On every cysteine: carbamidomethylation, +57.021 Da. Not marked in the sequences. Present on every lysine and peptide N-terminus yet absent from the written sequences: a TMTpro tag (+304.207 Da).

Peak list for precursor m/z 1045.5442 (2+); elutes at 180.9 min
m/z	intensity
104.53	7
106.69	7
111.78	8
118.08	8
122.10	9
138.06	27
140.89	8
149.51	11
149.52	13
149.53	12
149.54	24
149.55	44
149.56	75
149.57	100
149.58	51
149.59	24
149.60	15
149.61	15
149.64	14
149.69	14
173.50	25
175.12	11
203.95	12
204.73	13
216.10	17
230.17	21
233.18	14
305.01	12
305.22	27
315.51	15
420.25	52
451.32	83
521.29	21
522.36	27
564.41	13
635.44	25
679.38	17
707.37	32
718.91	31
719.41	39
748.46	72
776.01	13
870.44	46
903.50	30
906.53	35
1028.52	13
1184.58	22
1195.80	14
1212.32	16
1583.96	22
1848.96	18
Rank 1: DTWYWQGTPEAK
Estimated probability: 0.99
Modified residues: only the fixed ones
Monoisotopic mass: 2089.0766 Da
Matched intensity: 34%
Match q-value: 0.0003
Protein match: Lysyl oxidase homolog 4 (Loxl4, Q924C6)
Location: 478-489
Order not fixed by the main ion series: W5-Q6, G7-T8, P9-E10
Assignments:
tag ion 305.22
b1 420.25
y1 451.32
b2 521.29
y2 522.36
a3 679.38
b3 707.37
y4 748.46
b4 870.44
y6 906.53
b6 1184.58

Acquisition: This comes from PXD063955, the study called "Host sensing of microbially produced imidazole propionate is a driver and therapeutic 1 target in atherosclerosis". The sample material stems from Mus musculus. Enzyme used for proteolysis: trypsin. Instrument: Orbitrap Fusion (fragmentation by HCD).